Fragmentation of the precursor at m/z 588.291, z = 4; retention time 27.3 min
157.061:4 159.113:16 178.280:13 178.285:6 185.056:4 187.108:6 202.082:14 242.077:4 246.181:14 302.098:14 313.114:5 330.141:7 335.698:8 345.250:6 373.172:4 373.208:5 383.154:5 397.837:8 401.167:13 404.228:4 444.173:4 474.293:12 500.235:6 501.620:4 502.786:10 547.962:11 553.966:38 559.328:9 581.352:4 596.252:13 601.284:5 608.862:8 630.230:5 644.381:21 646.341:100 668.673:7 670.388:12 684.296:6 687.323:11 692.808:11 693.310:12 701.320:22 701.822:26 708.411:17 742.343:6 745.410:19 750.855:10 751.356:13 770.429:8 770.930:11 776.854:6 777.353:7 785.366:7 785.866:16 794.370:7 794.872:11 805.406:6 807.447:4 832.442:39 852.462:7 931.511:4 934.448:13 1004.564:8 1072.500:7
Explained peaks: 246.181 y(2) +VK | 345.250 y(3) +V | 474.293 y(4) +E | 646.341 y(6) +GD | 745.410 y(7) +V | 373.208 y(7)²⁺ | 832.442 y(8) +S | 931.511 y(9) +V | 770.429 y(14)²⁺ | 202.082 b(2) +SN | 330.141 b(3) +Q | 185.056 b(2)-NH3 | 313.114 b(3)-NH3 | 630.230 b(6)-H2O | 596.252 b(10)-H2O²⁺ | 701.320 b(12)-H2O²⁺ | 750.855 b(13)-H2O²⁺ | 794.370 b(14)-H2O²⁺ | 159.113 int VS-CO | 187.108 int VS | 302.098 int GDE | 401.167 int VGDE | 701.822 b(12)-H2O²⁺+i | 751.356 b(13)-H2O²⁺+i | 770.930 y(14)²⁺+i | 794.872 b(14)-H2O²⁺+i
Interpretation: SNQGTC(+57.02)YNQRPIVSVGDEVVK (prob. 99%)
PTMs: carbamidomethylation on C6
Molecular formula: C98H160N30O35S
Matched intensity: 54%
Bond coverage: 10 of 20
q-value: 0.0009
Neutral mass: 2349.135 Da
Residues whose order the peaks leave open: S1-N2, G4-Y7, N8-I12, G16-D17, V20-K21

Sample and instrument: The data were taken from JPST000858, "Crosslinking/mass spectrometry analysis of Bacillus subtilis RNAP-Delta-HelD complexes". The peptides result from digestion with trypsin. Note that the instrument was Orbitrap Fusion Lumos.